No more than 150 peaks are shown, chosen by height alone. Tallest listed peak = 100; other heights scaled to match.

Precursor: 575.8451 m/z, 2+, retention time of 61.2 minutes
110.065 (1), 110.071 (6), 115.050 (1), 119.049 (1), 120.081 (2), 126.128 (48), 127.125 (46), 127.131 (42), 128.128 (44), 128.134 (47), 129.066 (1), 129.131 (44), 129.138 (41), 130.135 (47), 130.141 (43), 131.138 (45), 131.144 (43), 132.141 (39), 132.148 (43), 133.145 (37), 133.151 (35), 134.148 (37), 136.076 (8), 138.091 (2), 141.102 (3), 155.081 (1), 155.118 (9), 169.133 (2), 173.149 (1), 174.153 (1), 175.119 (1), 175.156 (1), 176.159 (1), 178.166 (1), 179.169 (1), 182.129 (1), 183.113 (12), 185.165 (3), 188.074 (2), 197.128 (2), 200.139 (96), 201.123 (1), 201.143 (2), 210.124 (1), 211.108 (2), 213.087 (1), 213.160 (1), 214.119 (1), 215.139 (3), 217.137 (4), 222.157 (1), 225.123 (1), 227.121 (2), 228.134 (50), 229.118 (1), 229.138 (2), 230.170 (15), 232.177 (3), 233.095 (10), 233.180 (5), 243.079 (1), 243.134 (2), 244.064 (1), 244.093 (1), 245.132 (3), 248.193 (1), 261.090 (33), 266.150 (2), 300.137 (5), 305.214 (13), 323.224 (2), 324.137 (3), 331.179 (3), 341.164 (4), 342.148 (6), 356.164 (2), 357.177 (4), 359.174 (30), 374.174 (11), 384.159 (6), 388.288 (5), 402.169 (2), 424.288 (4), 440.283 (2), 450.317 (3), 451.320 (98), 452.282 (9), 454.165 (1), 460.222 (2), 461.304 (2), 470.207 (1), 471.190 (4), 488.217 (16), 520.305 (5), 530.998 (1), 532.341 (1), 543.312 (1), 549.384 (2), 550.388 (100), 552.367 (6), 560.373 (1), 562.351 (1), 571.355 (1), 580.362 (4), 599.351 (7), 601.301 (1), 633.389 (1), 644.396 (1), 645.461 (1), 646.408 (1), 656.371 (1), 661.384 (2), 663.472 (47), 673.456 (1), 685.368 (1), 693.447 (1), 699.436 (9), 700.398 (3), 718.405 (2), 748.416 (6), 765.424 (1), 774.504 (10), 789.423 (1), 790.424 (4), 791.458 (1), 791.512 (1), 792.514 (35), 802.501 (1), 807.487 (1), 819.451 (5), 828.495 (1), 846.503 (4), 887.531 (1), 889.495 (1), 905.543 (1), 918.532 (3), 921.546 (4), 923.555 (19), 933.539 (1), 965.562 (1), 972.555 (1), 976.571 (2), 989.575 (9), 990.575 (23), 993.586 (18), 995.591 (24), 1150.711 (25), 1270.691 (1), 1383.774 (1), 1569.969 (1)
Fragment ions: 451.320: y1+ +K[+304.2071], 550.388: y2+ +V, 663.472: y3+ +I, 792.514: y4+ +E, 923.555: y5+ +M, 228.134: b2+ +NL, 359.174: b3+ +M, 488.217: b4+ +E, 601.301: b5+ +I, 645.461: y3-H2O+, 774.504: y4-H2O+, 905.543: y5-H2O+, 210.124: b2-H2O+, 211.108: b2-NH3+, 341.164: b3-H2O+, 342.148: b3-NH3+, 470.207: b4-H2O+, 471.190: b4-NH3+, 200.139: a2+, 331.179: a3+, 460.222: a4+, 185.165: IV-CO internal, 213.160: IV internal, 215.139: EI-CO internal, 217.137: LM-CO internal, 225.123: EI-H2O internal, 233.095: ME-CO internal, 243.079: ME-H2O internal, 243.134: EI internal, 245.132: LM internal, 261.090: ME internal, 356.164: LME-H2O internal, 374.174: LME internal, 305.214: cleaved tag, 126.128: reporter ion, 127.125: reporter ion, 127.131: reporter ion, 128.128: reporter ion, 128.134: reporter ion, 129.131: reporter ion, 129.138: reporter ion, 130.135: reporter ion, 130.141: reporter ion, 131.138: reporter ion, 131.144: reporter ion, 132.141: reporter ion, 132.148: reporter ion, 133.145: reporter ion, 133.151: reporter ion, 134.148: reporter ion, 201.143: a2+ 13C, 229.138: b2+ 13C
ID: NLMEIVK[+304.2071]
Assignment confidence: firm, 98%
Protein match: AP-3 complex subunit delta-1 (Ap3d1, F7F0K5)
Position in protein: 372-378
Organism: Rattus norvegicus
Measured neutral mass: 1149.676 Da

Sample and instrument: The sample material stems from Rattus norvegicus. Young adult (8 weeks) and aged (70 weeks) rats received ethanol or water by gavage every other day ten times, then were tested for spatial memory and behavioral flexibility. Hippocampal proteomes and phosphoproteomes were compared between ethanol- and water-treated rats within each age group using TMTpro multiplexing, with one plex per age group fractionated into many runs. Experimental condition: material: hippocampus; time: young adult (8 weeks old at start); tmt mix: ethanol gavage and water gavage rats; fraction: 24. Protein cleavage by trypsin. Instrument used: Q Exactive HF.